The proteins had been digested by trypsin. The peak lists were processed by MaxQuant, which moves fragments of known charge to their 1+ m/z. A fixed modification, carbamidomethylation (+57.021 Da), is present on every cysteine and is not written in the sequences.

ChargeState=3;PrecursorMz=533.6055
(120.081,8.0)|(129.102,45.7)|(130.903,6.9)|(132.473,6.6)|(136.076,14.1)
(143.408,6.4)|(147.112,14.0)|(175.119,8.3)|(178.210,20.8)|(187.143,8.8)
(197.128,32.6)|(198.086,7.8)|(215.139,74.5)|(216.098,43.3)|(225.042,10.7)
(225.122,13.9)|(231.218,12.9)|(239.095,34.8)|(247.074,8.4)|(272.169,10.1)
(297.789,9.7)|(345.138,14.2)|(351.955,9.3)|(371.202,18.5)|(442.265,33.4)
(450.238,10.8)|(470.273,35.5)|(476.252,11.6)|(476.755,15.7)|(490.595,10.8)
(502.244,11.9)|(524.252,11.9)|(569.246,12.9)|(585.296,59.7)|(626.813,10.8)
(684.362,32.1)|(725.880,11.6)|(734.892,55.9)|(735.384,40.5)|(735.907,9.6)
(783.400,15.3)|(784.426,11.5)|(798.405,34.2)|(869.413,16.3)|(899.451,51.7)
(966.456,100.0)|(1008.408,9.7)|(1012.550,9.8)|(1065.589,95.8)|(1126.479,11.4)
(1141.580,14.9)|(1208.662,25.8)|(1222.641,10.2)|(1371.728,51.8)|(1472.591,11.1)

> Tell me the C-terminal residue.
Lysine (K).

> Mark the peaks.
y1 +K = 147.112; y3 +SH = 371.202; y4 +V = 470.273; y5 +D = 585.296; y6 +V = 684.362; y7 +N = 798.405; y8 +T = 899.451; y8 2+ = 450.238; y9 +L = 1012.550; y10 +E = 1141.580; y13 2+ +LSQ = 735.384; y1-H2O = 129.102; y11-NH3 2+ = 626.813; b2-H2O = 225.122; b5-H2O = 569.246; b7-H2O = 783.400; a2 = 215.139; internal SQE = 345.138

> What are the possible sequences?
{"ELSQELTNVDVSHK": "99%"}

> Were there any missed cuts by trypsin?
No site was missed.

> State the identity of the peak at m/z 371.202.
The peak at m/z 371.202 comes from y3, that is, the last 3 residues (SHK), charge 1+.

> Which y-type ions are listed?
y1, y3, y4, y5, y6, y7, y8, y9, y10 and y13.